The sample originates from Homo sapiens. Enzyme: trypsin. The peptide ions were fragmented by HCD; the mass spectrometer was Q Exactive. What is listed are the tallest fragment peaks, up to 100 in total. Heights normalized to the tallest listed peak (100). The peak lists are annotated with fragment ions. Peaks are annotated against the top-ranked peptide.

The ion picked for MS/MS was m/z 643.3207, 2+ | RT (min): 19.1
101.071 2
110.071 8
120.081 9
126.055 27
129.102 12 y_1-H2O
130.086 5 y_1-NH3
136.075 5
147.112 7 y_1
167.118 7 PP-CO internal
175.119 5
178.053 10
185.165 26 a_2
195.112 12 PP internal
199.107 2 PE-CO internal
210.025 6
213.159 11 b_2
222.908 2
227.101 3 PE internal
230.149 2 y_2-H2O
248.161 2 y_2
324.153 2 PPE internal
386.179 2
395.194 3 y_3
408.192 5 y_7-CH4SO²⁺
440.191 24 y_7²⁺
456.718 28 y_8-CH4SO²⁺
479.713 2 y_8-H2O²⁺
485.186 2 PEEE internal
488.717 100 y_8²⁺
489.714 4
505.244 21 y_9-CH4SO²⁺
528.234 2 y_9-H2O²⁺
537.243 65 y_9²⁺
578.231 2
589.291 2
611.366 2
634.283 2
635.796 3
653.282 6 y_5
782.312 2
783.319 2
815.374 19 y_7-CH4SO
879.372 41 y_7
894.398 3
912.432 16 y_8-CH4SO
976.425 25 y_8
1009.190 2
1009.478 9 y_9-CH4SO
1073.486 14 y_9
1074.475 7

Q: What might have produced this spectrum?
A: VLPPPEEEM[+15.9949]TK
Estimated probability: 99%
Other candidates: none

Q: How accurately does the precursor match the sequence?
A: Theoretical m/z 643.3209; mass error -0.2 ppm.